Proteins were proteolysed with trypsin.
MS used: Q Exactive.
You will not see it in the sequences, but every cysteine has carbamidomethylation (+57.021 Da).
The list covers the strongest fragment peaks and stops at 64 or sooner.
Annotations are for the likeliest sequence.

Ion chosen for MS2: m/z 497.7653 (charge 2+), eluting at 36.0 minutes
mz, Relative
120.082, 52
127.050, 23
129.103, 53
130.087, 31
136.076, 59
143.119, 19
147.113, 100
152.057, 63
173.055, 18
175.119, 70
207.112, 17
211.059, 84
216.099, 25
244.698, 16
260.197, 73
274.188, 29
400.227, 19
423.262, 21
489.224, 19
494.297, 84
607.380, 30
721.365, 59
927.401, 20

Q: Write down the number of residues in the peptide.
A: Number of residues: 9.

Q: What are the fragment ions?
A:
y1	147.11
y2	260.20
y3	423.26
y4	494.30
y5	607.38
b2	173.06
y1-H2O	129.10
y1-NH3	130.09
internal TN	216.10
Imm-Y	136.08

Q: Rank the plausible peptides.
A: GDTNIAYLK
Confidence: 0.99

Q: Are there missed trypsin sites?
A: None present.

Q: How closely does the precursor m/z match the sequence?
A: The computed m/z is 497.7638; the error is therefore +2.9 ppm.

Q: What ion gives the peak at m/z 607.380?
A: m/z 607.380 is assigned as y5, that is, the last 5 residues (IAYLK), charge 1+.